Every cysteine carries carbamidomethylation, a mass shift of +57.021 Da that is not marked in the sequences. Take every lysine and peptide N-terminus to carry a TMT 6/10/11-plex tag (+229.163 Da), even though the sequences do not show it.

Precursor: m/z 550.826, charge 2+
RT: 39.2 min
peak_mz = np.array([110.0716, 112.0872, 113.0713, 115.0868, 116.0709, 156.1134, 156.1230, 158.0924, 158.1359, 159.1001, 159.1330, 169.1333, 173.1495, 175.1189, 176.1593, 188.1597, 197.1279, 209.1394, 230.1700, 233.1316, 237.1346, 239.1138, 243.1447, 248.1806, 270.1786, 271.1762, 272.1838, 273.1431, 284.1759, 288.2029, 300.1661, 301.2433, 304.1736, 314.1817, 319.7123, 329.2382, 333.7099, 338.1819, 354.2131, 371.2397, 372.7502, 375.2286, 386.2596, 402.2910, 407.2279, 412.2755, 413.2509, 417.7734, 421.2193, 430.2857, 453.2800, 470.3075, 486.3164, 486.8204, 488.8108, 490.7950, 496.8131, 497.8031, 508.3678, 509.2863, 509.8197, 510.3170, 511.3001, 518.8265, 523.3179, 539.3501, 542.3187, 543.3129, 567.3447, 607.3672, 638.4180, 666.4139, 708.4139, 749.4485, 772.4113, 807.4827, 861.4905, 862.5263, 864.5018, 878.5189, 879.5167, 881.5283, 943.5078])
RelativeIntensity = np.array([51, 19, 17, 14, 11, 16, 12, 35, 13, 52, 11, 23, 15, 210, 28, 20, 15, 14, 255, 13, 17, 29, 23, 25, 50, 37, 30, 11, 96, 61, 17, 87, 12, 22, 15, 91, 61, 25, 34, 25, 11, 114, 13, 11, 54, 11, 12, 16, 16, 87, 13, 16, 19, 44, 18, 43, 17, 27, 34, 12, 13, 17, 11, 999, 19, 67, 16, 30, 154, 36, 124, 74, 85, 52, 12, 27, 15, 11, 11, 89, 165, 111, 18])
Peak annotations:
175.1189  y1
288.2029  y2
772.4113  y6
329.2382  b1
430.2857  b2
567.3447  b3
666.4139  b4
333.7099  b4++
407.2279  b5++
158.0924  y1-NH3
271.1762  y2-NH3
371.2397  y3-CH4SO
470.3075  y4-CH4SO
607.3672  y5-CH4SO
708.4139  y6-CH4SO
412.2755  b2-H2O
749.4485  b5-CH4SO
301.2433  a1
402.2910  a2
539.3501  a3
638.4180  a4
518.8265  precursor-CH4SO++
338.1819  internal-THV
110.0716  H immonium
112.0872  R-NH3 immonium
230.1700  whole tag
What it could be:
1) VTHVM(+15.99)IR, 99%
Monoisotopic mass: 1099.6375 Da
Bond coverage: 6 of 6
Protein: Tyrosine-protein phosphatase non-receptor type 11 (Ptpn11, P35235)
Location: 167-173
Neutral mass: 1099.637 Da
Order not fixed by the main ion series: none

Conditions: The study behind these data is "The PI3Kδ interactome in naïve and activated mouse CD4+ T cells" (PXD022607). Taxonomy: Mus musculus. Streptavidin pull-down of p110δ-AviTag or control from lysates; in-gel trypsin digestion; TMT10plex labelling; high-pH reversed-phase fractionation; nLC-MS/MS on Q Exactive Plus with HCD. Recorded for this sample: material: CD4+ T cell blasts; extract: streptavidin affinity purification; mixed: p110δ-AviTag vs control pull-down, unstimulated vs TCR-stimulated. Protein cleavage by trypsin. These are HCD spectra acquired on Q Exactive Plus.